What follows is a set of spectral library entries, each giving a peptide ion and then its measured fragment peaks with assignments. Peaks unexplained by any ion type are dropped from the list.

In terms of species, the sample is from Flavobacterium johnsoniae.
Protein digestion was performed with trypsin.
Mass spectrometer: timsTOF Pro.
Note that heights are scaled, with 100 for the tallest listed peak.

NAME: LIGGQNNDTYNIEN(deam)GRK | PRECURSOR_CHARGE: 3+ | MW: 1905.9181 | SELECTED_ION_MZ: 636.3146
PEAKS
360.235/9 <y3+>
451.268/3 <b5-H2O+>
475.256/7 <y4+>
604.307/18 <y5+>
831.432/6 <y7+>
897.431/3 <y16++>
1095.548/4 <y9+>
1438.642/6 <y12+>
1623.743/5 <y14+>
1663.753/27 <y15-NH3+>
1680.764/100 <y15+>
1776.831/3 <y16-NH3+>
END
Probability: 98%

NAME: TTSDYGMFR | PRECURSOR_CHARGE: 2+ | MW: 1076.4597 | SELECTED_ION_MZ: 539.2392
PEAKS
405.160/9 <b4+>
510.250/35 <y4+>
673.313/47 <y5+>
788.339/33 <y6+>
857.360/9 <y7-H2O+>
875.372/100 <y7+>
END
Probability: 99%

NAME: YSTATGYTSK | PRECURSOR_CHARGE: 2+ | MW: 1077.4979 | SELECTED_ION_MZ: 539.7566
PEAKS
223.108/16 <a2+>
233.092/11 <b2-H2O+>
317.184/9 <y3-H2O+>
334.139/19 <b3-H2O+>
405.176/8 <b4-H2O+>
555.274/47 <y5+>
581.259/8 <b6+>
656.325/100 <y6+>
727.356/66 <y7+>
810.391/58 <y8-H2O+>
828.415/75 <y8+>
915.446/81 <y9+>
END
Probability: 99%

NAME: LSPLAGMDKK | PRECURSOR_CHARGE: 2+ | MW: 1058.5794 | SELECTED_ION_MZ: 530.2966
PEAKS
275.205/7 <y2+>
280.166/2 <b3-H2O+>
282.183/1 <PLA internal>
372.225/1 <y3-H2O+>
375.135/4 <AGMD internal>
390.237/1 <y3+>
470.241/3 <PLAGM internal>
521.274/4 <y4+>
560.291/1 <y5-H2O+>
578.295/20 <y5+>
585.271/16 <PLAGMD internal>
631.321/6 <y6-H2O+>
649.335/52 <y6+>
744.405/3 <y7-H2O+>
762.419/36 <y7+>
841.462/3 <y8-H2O+>
859.469/100 <y8+>
946.509/23 <y9+>
1059.588/7 <precursor+>
END
Probability: 99%